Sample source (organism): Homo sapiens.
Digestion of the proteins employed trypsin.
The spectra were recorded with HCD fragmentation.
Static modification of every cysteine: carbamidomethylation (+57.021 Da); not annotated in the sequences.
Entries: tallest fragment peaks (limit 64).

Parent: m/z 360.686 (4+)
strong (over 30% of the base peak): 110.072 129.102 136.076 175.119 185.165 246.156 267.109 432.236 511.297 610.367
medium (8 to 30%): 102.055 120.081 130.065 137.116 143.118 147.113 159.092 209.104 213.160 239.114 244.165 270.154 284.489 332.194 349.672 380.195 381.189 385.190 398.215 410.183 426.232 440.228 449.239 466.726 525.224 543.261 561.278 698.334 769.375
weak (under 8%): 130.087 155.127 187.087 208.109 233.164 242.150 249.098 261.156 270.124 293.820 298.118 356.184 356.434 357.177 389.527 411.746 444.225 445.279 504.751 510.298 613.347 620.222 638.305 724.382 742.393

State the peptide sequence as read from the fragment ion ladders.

Precursor m/z 360.686 at 4+ works out to 1438.715 Da neutral mass.

Beginning at water plus a proton (19.018), read the y ions from the C-terminus:
y1 175.119: +156.101 = R
y2 246.156: +71.037 = A
y3 432.236: +186.080 = W
y4 561.278: +129.042 = E
y5 698.334: +137.056 = H
y6 769.375: +71.041 = A
Step from the last y ion to MH+: 670.35 = a gap, left open

b series, read from the N-terminus, beginning at a proton (1.007):
b2 267.109: +266.102 = a gap, perhaps E + H
b3 380.195: +113.086 = L/I
b4 543.261: +163.066 = Y
b6 742.393: +199.132 = a gap, perhaps A + K

The complement of y 769.375 lies 128.09 from b 543.261: K

What the steps support is [gap 266.102]LYKAHEWAR; they leave the rest open. Each L may be isoleucine.

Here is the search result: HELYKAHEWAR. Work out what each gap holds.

The gap of 266.102 is HE, calculated 266.102.
Total: 1438.711 Da calculated, 1438.715 Da from the precursor.

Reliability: 0.99
Marked peaks:
* 175.119 = y1
* 246.156 = y2
* 432.236 = y3
* 561.278 = y4
* 698.334 = y5
* 349.672 = y5²⁺
* 769.375 = y6
* 385.190 = y6²⁺
* 449.239 = y7²⁺
* 267.109 = b2
* 380.195 = b3
* 543.261 = b4
* 742.393 = b6
* 440.228 = b7²⁺
* 293.820 = b7³⁺
* 504.751 = b8²⁺
* 208.109 = y3-NH3²⁺
* 249.098 = b2-H2O
* 724.382 = b6-H2O
* 239.114 = a2
* 356.184 = p-H2O⁴⁺
* 209.104 = int(AH)
* 102.055 = imm(E)
* 110.072 = imm(H)
* 136.076 = imm(Y)
* 159.092 = imm(W)
* 356.434 = p-H2O⁴⁺ 13C